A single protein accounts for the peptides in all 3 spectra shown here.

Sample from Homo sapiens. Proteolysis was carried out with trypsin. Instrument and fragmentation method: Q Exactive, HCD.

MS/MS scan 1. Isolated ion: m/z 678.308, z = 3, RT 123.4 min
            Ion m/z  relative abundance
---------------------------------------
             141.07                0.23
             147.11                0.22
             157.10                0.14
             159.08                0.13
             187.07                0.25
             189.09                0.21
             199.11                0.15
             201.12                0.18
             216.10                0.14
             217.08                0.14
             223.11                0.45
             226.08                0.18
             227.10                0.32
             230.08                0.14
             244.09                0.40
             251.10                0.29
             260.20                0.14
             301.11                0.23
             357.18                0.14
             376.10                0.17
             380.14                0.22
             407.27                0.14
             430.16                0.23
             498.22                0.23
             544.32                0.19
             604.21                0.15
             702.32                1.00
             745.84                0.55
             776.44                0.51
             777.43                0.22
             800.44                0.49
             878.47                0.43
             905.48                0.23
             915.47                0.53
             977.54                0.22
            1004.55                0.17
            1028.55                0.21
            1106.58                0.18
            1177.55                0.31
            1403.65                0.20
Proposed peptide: ADNELSPEC[+45.9877]LDGAQHFLK [0.99]
Fragment annotation: y1 at 147.11, y2 at 260.20, y3 at 407.27, y4 at 544.32, y7 at 800.44, y8 at 915.47, y9 at 1028.55, y10 at 1177.55, y12 at 1403.65, y12²⁺ at 702.32, y13²⁺ at 745.84, b2 at 187.07, b3 at 301.11, b4 at 430.16, a2 at 159.08, int. PE-CO at 199.11, int. LS at 201.12, int. NE-CO at 216.10, int. NE-H2O at 226.08, int. PE at 227.10, int. DN at 230.08, int. NE at 244.09, int. NEL at 357.18, int. PEC[+45.9877] at 376.10, int. PEC[+45.9877]LD at 604.21

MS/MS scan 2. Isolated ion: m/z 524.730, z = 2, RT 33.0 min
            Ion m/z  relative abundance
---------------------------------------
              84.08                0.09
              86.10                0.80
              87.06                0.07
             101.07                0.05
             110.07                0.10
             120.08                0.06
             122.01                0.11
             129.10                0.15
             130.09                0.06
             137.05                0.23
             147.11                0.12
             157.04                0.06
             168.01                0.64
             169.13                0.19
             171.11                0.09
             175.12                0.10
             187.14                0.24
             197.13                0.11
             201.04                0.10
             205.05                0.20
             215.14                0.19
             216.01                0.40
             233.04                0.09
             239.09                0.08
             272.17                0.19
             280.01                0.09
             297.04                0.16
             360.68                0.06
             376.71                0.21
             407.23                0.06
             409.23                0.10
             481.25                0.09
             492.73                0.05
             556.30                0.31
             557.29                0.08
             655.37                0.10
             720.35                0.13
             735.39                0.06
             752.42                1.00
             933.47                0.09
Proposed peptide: C[+45.9877]M[+15.9949]PVFHPR [0.99]
Fragment annotation: y1 at 175.12, y2 at 272.17, y3 at 409.23, y4 at 556.30, y5 at 655.37, y6 at 752.42, y6²⁺ at 376.71, b2 at 297.04, y6-NH3 at 735.39, b2-CH4SO at 233.04, a1 at 122.01, prec-CH4SO²⁺ at 492.73, int. PVFH at 481.25, immonium H at 110.07, immonium F at 120.08

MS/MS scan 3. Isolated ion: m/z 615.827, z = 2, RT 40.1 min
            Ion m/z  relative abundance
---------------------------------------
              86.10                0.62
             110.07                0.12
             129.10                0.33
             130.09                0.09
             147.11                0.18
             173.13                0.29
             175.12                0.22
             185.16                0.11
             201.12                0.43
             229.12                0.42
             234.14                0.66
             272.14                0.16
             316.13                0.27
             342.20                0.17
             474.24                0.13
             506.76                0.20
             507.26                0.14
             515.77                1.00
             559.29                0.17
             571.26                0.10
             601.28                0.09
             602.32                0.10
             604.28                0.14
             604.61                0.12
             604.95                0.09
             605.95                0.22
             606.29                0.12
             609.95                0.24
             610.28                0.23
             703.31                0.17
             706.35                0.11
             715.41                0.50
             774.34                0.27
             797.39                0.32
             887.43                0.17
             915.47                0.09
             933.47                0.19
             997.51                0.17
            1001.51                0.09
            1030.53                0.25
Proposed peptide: LSPW[+31.9898]IRPDSK [0.90]
Fragment annotation: y1 at 147.11, y2 at 234.14, y5 at 602.32, y6 at 715.41, y7 at 933.47, y8 at 1030.53, y8²⁺ at 515.77, y9²⁺ at 559.29, b2 at 201.12, b8 at 997.51, y1-H2O at 129.10, y1-NH3 at 130.09, y7-H2O at 915.47, y8-H2O²⁺ at 506.76, y8-NH3²⁺ at 507.26, a2 at 173.13, int. PW[+31.9898] at 316.13, int. PW[+31.9898]IRPD at 797.39, immonium L/I at 86.10

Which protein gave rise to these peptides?
Protein arginine N-methyltransferase 5 (PRMT5, O14744).

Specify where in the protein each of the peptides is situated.
CMPVFHPR (42-49), LSPWIRPDSK (86-95), ADNELSPECLDGAQHFLK (441-458).

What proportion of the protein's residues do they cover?
The sequence coverage is 36 of 637 residues, equal to 6%.